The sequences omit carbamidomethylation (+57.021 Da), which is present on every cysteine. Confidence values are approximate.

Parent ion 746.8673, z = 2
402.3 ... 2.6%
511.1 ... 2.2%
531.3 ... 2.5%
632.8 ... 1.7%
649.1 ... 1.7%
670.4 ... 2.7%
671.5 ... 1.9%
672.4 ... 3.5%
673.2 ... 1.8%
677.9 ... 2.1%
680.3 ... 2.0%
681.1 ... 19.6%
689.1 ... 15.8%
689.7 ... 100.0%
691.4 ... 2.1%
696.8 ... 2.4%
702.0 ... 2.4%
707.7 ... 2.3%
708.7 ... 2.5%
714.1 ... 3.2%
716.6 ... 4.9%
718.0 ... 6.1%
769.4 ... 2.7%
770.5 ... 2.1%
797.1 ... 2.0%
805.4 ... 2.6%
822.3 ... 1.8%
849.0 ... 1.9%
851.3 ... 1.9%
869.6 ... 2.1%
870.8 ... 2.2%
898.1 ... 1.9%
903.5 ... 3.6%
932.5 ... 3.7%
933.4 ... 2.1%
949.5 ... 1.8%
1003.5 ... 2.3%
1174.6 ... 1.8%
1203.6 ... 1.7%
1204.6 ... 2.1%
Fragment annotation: y3 (402.3) | y4 (531.3) | y8 2+ (511.1) | y11 2+ (689.7) | b10 (1204.6) | y5-NH3 (670.4) | y6-NH3 (769.4) | y7-NH3 (932.5) | y8-NH3 (1003.5) | y7-NH3 iso1 (933.4)
Ranking: {"DWGNAYVREINR": 0.99}
Precursor mass error: -1.2 ppm
Matched intensity: 54%
Taxon: Schizosaccharomyces pombe

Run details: Biological source: Schizosaccharomyces pombe OY26. Recorded for this sample: strain: oy26; material: whole cell lysate; extract: in-gel digest with AspN. The sample was digested using Asp-N. Measured on LTQ Orbitrap Elite (CID). Fragment m/z values are accurate only to about 0.5.